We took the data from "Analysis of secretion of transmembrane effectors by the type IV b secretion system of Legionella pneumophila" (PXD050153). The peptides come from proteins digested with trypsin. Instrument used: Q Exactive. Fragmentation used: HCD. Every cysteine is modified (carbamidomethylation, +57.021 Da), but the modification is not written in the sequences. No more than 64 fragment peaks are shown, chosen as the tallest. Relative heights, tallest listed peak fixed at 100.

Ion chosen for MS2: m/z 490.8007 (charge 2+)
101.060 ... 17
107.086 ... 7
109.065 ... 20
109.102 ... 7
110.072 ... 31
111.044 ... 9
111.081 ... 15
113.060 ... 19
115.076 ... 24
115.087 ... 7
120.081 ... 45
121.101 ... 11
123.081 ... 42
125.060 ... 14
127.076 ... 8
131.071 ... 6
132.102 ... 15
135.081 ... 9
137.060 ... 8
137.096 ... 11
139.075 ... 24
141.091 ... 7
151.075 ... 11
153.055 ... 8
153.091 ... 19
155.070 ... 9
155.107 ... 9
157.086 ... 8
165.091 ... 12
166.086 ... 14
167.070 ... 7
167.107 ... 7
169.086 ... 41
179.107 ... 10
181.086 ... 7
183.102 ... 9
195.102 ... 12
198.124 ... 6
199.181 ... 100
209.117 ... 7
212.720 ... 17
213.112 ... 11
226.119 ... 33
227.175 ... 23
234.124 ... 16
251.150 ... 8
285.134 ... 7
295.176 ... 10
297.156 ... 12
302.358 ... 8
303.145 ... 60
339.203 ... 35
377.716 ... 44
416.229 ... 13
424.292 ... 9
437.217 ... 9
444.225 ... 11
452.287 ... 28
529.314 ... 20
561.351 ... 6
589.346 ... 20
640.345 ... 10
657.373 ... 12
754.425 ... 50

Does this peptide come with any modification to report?
No modification to report.

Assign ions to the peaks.
110.072 H immonium | 120.081 F immonium | 166.086 y1 | 198.124 int(PQ-CO) | 199.181 a2 | 226.119 int(PQ) | 227.175 b2 | 251.150 int(IH) | 285.134 y2-H2O | 303.145 y2 | 339.203 int(LPQ) | 377.716 y6^2 | 416.229 y3 | 424.292 a4 | 452.287 b4 | 529.314 y4 | 589.346 int(PQLIH) | 640.345 y5-NH3 | 657.373 y5 | 754.425 y6

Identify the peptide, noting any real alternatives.
1. LLPQLIHF	99%

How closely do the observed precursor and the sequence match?
Calc. m/z 490.8000, error +1.4 ppm.